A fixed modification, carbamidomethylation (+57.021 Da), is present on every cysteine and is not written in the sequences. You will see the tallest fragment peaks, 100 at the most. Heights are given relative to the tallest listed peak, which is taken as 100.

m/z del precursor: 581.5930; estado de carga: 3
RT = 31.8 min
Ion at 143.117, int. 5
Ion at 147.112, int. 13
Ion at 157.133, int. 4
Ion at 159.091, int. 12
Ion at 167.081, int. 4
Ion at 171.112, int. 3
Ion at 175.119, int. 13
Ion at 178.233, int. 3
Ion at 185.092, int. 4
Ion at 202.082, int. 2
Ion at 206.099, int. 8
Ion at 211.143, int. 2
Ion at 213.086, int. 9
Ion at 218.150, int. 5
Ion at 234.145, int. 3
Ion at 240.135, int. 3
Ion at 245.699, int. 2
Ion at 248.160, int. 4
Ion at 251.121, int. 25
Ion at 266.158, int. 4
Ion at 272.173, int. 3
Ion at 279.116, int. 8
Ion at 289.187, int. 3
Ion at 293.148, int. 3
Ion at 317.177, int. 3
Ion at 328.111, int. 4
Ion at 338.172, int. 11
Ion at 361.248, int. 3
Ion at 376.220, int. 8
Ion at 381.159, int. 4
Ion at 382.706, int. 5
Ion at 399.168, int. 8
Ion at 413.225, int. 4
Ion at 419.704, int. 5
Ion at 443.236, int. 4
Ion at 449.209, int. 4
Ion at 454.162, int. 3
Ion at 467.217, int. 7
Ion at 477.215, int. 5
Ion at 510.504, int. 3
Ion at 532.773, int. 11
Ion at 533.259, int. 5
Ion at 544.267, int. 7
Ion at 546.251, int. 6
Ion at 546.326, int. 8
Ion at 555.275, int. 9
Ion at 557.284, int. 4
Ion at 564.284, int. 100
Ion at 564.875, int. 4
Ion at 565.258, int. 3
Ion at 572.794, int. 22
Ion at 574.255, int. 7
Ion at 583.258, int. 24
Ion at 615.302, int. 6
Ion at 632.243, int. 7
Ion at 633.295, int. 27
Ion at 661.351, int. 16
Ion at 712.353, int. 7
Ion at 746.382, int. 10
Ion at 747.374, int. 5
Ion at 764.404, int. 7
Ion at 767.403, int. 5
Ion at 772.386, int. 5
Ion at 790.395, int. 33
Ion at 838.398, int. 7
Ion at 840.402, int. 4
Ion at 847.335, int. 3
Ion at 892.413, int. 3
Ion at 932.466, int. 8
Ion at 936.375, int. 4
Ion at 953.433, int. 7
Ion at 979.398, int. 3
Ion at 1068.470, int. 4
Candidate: KHS[Phospho]LEGDEGSDFITK
Chance of being right: 0.50
Also possible: KHSLEGDEGS[Phospho]DFITK, 0.40
Protein match: Gamma-taxilin (Txlng, Q8BHN1) | Residues: 77-91 | Taxon: Mus musculus
Fragment matches for the first candidate:
mz,ion
147.112,y(1)
248.160,y(2)
361.248,y(3)
767.403,y(7)
1068.470,y(10)
266.158,b(2)
546.251,b(4)
847.335,b(7)

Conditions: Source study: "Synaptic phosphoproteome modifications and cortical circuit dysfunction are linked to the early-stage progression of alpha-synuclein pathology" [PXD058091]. Organism of origin: Mus musculus. The sample: strain: C57; material: sensorimotor cortex homogenate; treatment: alpha-synuclein preformed fibrils; time: 3 months post-injection; extract: phosphopeptide enrichment (PolyMAC). Proteolysis was carried out with trypsin. How were the spectra acquired? On Orbitrap Fusion Lumos, using HCD.